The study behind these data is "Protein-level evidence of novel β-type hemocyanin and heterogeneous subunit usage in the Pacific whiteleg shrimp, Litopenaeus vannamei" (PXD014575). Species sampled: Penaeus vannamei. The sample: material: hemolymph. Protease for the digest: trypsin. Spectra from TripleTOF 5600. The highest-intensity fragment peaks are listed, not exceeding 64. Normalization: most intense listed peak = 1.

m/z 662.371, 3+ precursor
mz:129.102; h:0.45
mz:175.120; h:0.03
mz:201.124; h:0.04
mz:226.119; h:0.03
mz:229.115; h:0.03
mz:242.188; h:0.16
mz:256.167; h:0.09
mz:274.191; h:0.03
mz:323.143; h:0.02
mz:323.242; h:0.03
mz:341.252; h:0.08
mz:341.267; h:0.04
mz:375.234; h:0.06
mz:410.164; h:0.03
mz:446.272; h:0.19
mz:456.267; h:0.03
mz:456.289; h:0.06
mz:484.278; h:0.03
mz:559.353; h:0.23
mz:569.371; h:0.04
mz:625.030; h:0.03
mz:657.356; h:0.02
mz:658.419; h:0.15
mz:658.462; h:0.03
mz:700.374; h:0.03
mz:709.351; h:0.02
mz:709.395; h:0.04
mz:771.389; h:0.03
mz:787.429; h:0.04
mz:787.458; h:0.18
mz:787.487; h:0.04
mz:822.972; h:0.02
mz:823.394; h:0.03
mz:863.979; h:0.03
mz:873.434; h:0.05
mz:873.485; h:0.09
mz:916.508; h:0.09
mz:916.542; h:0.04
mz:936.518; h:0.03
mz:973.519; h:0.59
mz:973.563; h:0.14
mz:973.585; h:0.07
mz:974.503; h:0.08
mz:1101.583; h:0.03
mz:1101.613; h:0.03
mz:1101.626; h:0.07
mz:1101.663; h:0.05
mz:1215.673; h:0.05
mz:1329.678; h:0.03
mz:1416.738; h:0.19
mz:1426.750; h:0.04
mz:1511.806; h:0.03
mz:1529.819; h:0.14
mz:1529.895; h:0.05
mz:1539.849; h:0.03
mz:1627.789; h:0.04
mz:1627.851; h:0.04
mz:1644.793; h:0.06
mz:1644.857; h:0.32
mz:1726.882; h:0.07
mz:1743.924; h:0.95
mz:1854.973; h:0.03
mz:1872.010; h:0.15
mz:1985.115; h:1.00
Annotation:
m/z 175.120: y1+ +R
m/z 274.191: y2+ +V
m/z 375.234: y3+ +T
m/z 446.272: y4+ +A
m/z 559.353: y5+ +L
m/z 658.419: y6+ +V
m/z 787.458: y7+ +E
m/z 916.508: y8+ +E
m/z 973.519: y9+ +G
m/z 1101.626: y10+ +K
m/z 1215.673: y11+ +N
m/z 1416.738: y13+ +SN
m/z 1529.819: y14+ +I
m/z 1644.857: y15+ +D
m/z 1743.924: y16+ +V
m/z 1872.010: y17+ +K
m/z 936.518: y17++
m/z 242.188: b2+ +IK
m/z 341.252: b3+ +V
m/z 456.289: b4+ +D
m/z 569.371: b5+ +I
m/z 1426.750: b13+
m/z 1539.849: b14+ +L
m/z 700.374: y13-NH3++
m/z 1511.806: y14-H2O+
m/z 1627.851: y15-NH3+
m/z 1726.882: y16-NH3+
m/z 1854.973: y17-NH3+
m/z 323.242: b3-H2O+
m/z 1985.115: precursor+
m/z 201.124: internal-IS
Candidates:
1) IKVDISNNKGEEVLATVR (99%)
Mods: none
Elemental formula: C85H149N25O29
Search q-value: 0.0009
Residues whose order the peaks leave open: S6-N7